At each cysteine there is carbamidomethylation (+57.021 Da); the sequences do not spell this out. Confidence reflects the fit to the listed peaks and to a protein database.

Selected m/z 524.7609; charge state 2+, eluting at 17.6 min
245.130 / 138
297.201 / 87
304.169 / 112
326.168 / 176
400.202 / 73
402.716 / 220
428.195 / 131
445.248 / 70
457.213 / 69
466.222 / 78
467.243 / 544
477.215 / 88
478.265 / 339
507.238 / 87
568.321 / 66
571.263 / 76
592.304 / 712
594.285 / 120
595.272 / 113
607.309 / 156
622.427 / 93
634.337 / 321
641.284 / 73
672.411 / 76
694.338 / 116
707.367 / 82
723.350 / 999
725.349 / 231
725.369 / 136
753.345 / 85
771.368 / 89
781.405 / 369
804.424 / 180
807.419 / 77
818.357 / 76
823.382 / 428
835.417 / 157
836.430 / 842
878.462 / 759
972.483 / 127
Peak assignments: 478.265 y4; 592.304 y5 +N; 723.350 y6 +M; 836.430 y7 +L; 467.243 y8 2+ +P; 326.168 b3 +DPL; 457.213 b4 +M; 571.263 b5 +N; 771.368 b7 +SL; 753.345 b7-H2O; 245.130 int LM
Proposed sequence: DPLMNSLMK
P(correct): 99%
Chemical formula: C44H77N11O14S2 | Precursor error: -1.9 ppm | Protein: Autophagy-related protein 14 (ATG14, P38270) | Position in protein: 70-78 | Neutral mass: 1047.507 Da | Residues whose order the peaks leave open: S6-L7, M8-K9

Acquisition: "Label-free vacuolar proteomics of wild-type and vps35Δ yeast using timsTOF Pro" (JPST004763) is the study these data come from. Species: Saccharomyces cerevisiae. Recorded for this sample: strain: BY4741; material: isolated vacuoles; genotype: vps35 deletion; time: stationary phase. Protein digestion was performed with trypsin. Analysis was carried out on timsTOF Pro.